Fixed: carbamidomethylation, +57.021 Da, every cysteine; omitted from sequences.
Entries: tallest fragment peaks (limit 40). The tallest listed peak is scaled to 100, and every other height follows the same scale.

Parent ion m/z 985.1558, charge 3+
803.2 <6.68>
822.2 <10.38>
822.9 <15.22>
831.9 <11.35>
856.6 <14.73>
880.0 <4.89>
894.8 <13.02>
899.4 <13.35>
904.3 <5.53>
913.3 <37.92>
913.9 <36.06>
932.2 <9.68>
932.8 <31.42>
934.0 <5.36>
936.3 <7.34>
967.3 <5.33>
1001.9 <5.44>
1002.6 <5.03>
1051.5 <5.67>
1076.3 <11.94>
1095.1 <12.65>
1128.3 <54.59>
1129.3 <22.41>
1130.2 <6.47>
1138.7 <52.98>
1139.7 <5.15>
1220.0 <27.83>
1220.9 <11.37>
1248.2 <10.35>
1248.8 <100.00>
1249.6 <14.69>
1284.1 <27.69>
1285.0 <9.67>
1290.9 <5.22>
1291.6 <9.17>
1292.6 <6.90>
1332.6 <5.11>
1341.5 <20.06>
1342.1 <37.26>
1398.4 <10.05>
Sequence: SAIDAGYSSVMIDKSHYPIDENIAQTK - very high, 99%
PTMs: none
Formula: C128H201N33O45S
Theoretical neutral mass: 2952.4175 Da
Error: +9.5 ppm
Organism: Trichococcus patagoniensis
Observed mass: 2952.446 Da
Residues the ladder does not order: S1-A2, M11-I12, D13-H16, P18-D20, E21-K27
Annotated peaks:
1128.3,y10
1291.6,y11
880.0,y15 2+
1001.9,y17 2+
1051.5,y18 2+
1095.1,y19 2+
1138.7,y20 2+
1220.0,y21 2+
1248.8,y22 2+
1284.1,y23 2+
856.6,y23 3+
1341.5,y24 2+
894.8,y24 3+
1398.4,y25 2+
932.8,y25 3+
831.9,b16 2+
913.3,b17 2+
1076.3,b20 2+
1332.6,y24-H2O 2+
822.9,y14 2+ or b16-H2O 2+
1129.3,y10 isotope

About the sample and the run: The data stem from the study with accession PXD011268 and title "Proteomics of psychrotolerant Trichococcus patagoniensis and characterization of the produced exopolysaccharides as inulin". The sample material stems from Trichococcus patagoniensis. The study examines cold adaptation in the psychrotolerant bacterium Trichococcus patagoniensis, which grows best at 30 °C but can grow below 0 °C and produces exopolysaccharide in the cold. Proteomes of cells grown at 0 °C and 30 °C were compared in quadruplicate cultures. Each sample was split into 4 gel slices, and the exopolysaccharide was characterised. Experimental condition: strain: DSM 18806T; material: cells; treatment: growth at 0 °C; extract: French press lysate, in-gel tryptic digest; fraction: gel slice c. Protease: trypsin. Tandem mass spectra were obtained on LTQ Orbitrap by means of CID fragmentation. Expect fragment mass errors of up to 0.5 m/z.